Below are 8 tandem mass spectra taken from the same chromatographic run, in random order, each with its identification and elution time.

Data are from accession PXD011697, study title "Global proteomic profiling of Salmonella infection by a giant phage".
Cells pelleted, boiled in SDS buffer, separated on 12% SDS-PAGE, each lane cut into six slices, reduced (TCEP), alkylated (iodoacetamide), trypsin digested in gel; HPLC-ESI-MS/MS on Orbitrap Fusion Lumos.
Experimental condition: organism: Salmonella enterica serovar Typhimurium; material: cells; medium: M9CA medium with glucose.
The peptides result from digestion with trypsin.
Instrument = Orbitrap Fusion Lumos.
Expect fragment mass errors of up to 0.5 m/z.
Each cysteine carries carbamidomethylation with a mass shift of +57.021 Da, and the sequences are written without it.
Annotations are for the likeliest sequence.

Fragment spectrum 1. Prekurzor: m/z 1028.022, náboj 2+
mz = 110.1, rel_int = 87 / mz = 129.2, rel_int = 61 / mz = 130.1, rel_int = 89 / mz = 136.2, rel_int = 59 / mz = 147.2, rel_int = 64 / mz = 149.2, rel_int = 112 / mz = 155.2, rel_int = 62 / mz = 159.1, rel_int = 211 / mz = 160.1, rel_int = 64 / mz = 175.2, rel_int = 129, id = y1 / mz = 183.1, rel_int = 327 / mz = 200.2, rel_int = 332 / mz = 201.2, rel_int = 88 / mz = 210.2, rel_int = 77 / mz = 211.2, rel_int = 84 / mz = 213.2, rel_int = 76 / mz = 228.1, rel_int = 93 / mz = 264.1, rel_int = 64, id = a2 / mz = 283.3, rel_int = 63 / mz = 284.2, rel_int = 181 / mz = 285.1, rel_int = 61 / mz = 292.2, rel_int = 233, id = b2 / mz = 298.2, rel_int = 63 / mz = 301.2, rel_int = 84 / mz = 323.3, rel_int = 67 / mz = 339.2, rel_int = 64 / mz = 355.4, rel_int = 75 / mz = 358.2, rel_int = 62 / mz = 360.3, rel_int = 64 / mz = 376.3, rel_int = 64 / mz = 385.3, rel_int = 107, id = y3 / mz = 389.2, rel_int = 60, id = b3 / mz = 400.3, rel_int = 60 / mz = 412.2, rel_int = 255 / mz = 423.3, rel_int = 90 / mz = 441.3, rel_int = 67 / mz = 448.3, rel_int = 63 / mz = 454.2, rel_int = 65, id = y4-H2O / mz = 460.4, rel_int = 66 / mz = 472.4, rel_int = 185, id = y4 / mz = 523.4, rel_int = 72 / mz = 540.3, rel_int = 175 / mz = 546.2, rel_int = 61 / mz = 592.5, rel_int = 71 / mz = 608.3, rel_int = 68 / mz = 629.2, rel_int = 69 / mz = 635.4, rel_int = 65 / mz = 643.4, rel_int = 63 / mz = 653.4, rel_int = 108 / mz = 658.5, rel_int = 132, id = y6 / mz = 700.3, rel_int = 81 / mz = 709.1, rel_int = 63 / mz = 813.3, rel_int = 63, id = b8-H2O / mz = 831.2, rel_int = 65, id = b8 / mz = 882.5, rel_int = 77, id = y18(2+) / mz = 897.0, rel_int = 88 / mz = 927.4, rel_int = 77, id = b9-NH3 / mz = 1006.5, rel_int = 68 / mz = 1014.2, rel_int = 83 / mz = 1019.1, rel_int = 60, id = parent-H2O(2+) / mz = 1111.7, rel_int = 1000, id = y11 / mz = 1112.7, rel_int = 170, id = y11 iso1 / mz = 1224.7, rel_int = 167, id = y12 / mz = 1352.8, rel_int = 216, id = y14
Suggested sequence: MCPDAQGALPGSVISVSPLR [99%]
RT: 77.4 min

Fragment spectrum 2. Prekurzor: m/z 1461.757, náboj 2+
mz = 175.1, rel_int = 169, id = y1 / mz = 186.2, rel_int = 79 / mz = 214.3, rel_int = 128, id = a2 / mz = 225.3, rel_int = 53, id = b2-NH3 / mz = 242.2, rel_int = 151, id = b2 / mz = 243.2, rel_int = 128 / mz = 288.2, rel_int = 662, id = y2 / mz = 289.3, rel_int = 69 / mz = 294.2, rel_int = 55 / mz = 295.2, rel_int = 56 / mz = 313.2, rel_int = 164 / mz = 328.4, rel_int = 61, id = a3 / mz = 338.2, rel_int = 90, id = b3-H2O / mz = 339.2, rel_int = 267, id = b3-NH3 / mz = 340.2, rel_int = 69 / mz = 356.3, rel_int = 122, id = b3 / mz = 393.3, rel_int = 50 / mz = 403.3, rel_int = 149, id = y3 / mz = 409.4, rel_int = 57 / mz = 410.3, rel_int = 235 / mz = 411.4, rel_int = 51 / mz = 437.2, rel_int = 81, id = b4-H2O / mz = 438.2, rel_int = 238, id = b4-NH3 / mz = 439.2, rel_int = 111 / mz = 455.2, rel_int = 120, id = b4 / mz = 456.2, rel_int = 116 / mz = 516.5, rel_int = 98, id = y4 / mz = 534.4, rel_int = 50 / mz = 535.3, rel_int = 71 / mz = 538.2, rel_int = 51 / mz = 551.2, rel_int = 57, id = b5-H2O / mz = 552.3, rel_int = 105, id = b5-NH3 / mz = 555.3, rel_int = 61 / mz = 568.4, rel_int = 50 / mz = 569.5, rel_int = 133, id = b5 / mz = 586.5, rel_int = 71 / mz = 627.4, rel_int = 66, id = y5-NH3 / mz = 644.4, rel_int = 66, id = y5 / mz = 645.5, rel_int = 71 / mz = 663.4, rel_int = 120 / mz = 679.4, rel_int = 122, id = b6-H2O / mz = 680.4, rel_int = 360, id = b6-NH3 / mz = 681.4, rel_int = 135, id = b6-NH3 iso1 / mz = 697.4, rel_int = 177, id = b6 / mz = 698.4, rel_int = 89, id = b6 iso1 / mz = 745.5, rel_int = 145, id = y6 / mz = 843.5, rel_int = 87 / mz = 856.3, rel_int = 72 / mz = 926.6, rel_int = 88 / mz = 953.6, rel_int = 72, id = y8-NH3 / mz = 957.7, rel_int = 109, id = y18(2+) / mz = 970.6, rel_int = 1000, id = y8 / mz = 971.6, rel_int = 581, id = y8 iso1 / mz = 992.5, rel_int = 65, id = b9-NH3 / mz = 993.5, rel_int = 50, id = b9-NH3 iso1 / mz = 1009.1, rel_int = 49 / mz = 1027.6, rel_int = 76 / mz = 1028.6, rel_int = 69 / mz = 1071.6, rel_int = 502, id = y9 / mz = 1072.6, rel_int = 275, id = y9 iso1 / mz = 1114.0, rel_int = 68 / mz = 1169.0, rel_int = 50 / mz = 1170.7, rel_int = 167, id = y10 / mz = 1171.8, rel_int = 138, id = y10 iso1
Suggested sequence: QLNVNQPNTPFGGGQTVVTPQTQIDLR [99%]
RT: 74.1 min

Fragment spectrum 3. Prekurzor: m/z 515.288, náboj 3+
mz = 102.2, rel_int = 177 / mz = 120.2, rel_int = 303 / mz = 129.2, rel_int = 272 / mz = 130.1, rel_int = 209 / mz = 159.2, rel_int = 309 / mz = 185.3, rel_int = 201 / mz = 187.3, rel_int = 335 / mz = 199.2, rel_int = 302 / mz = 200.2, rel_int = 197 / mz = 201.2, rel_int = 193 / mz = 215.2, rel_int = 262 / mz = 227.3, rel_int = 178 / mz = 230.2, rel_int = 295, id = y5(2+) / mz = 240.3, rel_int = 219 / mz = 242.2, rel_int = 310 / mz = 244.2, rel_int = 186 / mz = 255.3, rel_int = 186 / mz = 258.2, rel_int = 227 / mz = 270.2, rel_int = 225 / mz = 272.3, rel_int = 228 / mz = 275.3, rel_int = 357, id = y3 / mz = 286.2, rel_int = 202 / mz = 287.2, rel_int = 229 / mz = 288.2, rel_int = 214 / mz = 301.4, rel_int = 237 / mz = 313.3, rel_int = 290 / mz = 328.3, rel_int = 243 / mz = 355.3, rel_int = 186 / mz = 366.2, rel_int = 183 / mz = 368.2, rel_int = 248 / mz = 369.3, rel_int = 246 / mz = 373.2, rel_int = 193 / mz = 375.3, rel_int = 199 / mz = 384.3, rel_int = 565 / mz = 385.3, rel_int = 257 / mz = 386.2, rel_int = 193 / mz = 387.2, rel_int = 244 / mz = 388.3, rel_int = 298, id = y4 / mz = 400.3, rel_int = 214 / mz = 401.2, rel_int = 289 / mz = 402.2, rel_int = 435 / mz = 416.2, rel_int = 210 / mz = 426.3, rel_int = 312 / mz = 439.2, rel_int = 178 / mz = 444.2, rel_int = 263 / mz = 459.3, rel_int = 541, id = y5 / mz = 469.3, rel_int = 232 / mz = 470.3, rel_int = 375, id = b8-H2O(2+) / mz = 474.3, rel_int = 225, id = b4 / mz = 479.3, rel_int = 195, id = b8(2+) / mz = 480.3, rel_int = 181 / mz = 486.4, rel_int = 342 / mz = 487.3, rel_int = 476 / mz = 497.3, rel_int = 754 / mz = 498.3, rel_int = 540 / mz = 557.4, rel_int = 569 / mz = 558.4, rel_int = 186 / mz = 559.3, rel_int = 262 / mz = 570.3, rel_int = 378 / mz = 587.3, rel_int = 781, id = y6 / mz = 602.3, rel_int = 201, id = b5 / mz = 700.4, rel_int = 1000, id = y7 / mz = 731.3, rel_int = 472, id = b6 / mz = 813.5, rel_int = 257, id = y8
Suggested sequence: MTLQQEIIQALGAK [99%]
RT: 92.0 min

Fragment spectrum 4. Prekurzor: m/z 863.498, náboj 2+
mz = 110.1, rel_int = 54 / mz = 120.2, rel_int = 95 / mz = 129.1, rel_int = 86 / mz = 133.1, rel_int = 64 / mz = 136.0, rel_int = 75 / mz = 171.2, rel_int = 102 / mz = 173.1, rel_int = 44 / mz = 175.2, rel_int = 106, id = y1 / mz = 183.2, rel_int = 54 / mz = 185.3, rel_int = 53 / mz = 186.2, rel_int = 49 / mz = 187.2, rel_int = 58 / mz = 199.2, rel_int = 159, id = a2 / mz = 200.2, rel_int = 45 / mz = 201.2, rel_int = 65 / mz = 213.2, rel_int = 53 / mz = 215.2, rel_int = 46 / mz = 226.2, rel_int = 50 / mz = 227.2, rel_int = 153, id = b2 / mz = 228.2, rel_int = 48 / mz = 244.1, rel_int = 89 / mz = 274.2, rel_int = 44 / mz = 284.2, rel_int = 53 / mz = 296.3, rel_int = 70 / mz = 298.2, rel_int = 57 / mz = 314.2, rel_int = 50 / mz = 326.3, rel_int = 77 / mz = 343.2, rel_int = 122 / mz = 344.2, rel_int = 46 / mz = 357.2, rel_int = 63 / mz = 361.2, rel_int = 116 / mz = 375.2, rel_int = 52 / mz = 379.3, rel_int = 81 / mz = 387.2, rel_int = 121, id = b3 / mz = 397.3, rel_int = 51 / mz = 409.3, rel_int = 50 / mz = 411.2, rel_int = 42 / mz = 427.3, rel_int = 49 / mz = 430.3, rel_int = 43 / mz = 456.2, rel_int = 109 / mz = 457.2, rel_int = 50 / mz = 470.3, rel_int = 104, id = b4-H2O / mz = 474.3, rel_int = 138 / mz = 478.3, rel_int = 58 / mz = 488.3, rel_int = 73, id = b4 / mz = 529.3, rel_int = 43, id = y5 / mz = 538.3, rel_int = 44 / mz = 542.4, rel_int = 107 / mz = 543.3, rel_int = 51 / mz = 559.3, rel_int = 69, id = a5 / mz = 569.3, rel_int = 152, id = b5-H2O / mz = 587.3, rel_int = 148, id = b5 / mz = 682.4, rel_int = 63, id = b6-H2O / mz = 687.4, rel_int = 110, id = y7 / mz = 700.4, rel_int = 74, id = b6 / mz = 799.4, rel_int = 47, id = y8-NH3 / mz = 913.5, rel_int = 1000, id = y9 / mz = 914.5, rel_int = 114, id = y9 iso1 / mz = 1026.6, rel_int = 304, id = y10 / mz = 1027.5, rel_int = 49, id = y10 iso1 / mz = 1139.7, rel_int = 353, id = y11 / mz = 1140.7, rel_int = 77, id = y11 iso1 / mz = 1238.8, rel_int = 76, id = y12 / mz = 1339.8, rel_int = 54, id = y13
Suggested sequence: IICTVLLPEASAGLLR [99%]
RT: 87.7 min

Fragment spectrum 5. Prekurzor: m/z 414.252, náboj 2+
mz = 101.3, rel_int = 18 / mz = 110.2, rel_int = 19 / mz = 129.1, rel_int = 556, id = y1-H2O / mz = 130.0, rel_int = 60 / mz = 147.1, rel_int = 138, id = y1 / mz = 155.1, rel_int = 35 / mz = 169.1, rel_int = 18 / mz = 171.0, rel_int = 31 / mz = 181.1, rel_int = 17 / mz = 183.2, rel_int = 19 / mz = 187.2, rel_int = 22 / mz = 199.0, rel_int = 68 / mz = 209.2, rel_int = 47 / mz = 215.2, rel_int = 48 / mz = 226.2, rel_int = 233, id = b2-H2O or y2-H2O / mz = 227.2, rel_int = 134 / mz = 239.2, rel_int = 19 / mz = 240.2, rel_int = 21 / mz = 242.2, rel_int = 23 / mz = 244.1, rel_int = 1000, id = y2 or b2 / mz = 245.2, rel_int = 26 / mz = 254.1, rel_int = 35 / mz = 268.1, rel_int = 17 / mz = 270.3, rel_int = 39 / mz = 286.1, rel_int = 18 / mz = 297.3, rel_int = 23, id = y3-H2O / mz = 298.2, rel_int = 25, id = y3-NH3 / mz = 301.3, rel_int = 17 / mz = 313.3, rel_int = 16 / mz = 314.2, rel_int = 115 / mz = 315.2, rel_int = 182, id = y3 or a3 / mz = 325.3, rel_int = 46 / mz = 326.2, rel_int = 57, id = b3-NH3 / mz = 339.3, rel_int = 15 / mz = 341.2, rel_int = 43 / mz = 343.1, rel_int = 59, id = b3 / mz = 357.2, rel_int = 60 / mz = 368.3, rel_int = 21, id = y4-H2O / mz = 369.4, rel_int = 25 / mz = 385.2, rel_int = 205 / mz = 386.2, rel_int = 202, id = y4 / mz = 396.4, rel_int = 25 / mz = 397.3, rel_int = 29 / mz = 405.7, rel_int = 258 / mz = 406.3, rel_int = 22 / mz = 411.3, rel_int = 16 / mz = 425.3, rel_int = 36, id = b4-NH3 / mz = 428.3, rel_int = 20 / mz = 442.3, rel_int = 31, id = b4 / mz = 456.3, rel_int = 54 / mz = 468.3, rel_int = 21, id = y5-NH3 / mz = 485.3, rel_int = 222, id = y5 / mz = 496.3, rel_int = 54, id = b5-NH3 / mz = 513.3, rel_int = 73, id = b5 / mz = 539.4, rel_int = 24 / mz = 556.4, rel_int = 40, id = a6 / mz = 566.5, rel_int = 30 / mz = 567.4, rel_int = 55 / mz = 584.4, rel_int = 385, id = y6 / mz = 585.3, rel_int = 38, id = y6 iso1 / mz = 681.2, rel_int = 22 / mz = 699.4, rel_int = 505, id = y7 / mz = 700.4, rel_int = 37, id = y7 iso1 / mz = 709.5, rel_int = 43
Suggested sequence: KDVVAAPK [99%]
RT: 33.2 min

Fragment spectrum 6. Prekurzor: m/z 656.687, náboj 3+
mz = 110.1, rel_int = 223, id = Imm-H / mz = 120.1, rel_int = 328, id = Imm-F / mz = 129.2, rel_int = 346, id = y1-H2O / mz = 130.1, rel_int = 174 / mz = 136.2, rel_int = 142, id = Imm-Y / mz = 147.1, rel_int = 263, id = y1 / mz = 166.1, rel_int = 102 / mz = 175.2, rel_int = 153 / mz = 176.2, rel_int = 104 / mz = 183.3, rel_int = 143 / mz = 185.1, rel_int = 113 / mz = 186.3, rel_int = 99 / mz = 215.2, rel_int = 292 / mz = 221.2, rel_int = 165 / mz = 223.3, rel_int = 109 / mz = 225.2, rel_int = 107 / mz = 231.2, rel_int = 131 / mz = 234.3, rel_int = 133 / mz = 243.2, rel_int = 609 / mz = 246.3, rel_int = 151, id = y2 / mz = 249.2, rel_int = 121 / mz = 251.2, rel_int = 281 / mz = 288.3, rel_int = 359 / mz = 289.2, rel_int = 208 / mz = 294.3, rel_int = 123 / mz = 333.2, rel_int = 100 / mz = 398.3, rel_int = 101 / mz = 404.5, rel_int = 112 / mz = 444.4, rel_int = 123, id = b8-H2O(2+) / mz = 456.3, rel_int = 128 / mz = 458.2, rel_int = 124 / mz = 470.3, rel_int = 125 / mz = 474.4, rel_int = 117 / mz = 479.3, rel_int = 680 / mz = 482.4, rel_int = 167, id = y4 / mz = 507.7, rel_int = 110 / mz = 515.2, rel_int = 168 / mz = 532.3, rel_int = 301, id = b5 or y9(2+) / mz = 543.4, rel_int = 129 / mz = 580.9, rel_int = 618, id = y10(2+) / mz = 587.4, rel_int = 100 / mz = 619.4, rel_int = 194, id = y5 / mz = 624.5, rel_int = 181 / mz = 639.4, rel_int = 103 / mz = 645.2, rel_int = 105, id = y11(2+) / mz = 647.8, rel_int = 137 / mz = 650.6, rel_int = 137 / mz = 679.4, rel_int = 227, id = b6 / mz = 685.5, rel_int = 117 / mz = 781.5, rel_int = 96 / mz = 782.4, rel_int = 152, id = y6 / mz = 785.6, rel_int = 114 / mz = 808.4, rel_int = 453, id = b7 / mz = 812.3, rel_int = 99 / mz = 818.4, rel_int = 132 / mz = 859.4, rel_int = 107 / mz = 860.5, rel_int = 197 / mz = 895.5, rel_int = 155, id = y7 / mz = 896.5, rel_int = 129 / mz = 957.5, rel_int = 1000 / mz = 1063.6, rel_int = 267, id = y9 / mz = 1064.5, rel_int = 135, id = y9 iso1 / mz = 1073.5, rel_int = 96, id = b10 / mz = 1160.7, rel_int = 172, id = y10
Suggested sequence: KAFGQFEPPALYHHVVK [99%]
RT: 65.1 min

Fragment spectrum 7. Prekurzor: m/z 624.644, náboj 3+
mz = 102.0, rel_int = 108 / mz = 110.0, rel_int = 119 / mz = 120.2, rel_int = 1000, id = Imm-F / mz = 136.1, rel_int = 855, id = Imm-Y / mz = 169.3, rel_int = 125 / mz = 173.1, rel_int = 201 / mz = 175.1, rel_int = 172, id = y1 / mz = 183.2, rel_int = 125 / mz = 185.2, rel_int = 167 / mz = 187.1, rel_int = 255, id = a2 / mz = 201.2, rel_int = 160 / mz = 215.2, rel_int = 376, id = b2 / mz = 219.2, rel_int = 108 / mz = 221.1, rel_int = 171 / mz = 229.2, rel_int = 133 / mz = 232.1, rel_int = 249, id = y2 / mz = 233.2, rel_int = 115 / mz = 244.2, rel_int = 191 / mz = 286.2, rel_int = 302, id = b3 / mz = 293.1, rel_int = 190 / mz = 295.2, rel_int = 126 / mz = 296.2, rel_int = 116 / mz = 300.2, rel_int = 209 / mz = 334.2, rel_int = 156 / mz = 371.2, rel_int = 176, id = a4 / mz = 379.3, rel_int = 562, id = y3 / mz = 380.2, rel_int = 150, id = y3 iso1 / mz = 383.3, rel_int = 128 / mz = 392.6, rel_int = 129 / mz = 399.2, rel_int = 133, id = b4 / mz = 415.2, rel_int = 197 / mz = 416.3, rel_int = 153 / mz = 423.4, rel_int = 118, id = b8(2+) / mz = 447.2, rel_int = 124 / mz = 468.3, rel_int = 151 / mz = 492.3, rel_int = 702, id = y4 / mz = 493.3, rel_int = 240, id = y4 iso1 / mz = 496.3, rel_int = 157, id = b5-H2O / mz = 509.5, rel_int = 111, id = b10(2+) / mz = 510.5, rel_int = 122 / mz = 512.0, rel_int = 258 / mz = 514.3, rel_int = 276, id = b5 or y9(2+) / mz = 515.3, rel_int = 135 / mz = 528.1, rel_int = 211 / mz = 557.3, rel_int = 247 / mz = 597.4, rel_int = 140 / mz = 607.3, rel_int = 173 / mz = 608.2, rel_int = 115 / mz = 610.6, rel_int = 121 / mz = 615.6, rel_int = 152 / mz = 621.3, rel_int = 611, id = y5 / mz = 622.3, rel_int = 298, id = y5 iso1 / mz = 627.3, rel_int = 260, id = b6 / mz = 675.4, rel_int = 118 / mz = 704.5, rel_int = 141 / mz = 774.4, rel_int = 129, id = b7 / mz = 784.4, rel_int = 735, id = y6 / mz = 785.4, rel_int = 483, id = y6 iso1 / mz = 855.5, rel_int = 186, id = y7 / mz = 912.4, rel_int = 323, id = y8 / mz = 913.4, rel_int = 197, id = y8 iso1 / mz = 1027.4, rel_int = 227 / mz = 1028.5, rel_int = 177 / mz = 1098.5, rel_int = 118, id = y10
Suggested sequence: VDAIDLFADGAYELFGR [99%]
RT: 119.9 min

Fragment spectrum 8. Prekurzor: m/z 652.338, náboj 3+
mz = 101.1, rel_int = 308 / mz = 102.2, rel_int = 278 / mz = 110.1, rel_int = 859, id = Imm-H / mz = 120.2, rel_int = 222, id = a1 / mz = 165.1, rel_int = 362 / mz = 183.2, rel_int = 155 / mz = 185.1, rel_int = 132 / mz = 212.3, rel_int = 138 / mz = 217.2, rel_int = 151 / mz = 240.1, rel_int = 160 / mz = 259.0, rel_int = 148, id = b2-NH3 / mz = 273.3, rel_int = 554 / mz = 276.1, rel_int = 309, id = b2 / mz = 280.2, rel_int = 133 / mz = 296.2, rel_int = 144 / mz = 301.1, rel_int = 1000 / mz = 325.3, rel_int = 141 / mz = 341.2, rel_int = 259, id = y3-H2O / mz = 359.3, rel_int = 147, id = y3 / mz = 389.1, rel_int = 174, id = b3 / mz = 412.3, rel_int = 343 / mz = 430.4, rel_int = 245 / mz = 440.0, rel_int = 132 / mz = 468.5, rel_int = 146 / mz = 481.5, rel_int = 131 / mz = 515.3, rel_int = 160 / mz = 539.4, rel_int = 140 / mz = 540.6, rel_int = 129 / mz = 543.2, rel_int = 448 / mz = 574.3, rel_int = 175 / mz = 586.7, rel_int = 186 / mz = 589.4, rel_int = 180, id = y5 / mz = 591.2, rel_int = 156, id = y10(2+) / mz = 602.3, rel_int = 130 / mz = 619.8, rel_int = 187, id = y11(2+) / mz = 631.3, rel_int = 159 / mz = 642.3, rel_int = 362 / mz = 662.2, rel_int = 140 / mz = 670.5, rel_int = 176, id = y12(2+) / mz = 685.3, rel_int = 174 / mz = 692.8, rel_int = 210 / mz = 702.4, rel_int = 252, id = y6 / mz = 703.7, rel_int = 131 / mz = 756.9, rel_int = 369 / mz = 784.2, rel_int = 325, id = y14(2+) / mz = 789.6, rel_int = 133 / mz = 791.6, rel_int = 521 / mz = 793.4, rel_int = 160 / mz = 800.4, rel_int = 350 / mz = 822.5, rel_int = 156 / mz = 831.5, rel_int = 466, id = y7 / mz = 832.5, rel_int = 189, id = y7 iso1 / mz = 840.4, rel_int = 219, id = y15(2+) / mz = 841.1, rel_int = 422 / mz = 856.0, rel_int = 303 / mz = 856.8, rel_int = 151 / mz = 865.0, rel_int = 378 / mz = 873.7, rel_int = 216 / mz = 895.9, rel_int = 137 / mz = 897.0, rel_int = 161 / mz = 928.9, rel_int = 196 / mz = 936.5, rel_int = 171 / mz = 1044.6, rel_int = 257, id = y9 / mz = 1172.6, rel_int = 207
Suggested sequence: M[Oxidation]QLNITGHNVEITEALR [99%]
RT: 66.2 min